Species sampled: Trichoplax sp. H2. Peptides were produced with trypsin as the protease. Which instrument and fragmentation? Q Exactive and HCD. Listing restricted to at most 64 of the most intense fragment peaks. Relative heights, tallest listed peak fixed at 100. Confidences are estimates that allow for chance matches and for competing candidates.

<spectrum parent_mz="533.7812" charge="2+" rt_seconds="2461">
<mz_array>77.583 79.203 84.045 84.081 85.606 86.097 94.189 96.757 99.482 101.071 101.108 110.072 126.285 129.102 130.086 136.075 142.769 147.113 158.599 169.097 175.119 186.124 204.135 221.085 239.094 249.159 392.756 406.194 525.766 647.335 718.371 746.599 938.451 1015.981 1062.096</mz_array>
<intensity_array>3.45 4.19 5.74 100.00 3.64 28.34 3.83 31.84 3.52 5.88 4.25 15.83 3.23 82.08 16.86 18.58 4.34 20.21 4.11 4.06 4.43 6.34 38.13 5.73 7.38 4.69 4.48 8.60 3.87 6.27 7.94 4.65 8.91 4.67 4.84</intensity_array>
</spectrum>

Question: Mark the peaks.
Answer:
m/z 147.113: y1
m/z 204.135: y2
m/z 406.194: y4
m/z 647.335: y6
m/z 718.371: y7
m/z 938.451: y9
m/z 186.124: b2
m/z 129.102: y1-H2O
m/z 130.086: y1-NH3
m/z 169.097: b2-NH3
m/z 101.108: a1
m/z 84.045: Q-NH3 immonium
m/z 84.081: K-NH3 immonium
m/z 86.097: L/I immonium
m/z 101.071: Q immonium
m/z 136.075: Y immonium

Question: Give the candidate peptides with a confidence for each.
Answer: KGYALQSDGK
Probability: 0.99

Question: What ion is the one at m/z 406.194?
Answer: The ion y4 gives the peak at m/z 406.194; it corresponds to the last 4 residues (SDGK), charge 1+.

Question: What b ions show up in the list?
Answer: b2.